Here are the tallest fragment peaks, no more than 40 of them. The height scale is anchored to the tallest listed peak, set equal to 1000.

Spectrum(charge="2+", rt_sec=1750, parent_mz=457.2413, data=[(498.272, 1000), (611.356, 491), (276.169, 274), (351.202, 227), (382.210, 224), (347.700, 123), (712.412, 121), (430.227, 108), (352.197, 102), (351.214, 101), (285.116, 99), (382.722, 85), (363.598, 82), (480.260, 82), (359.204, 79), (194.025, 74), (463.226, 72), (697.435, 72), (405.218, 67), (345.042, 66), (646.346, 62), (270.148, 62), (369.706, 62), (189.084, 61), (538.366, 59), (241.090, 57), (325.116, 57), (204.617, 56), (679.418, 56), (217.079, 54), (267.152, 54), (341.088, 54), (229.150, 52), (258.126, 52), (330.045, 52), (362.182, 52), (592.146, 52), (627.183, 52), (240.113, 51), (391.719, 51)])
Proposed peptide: GGSTLFKGF
Confidence: 0.99
Molecular formula: C43H64N10O12
Monoisotopic mass: 912.4705 Da
Precursor mass error: -2.7 ppm
Intensity explained: 52%
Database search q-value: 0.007
Neutral mass: 912.468 Da
Explained peaks:
351.202 y3
498.272 y4
611.356 y5
712.412 y6
480.260 y4-H2O
347.700 y6-H2O²⁺
285.116 b4-H2O
276.169 int(FK)

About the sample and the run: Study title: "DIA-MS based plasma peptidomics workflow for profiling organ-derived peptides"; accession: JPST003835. The analysed material came from Mus musculus. Conditions of this sample: material: plasma; extract: endogenous peptide extract. Keep in mind that nobody digested this sample with a protease before measuring it. MS used: timsTOF HT.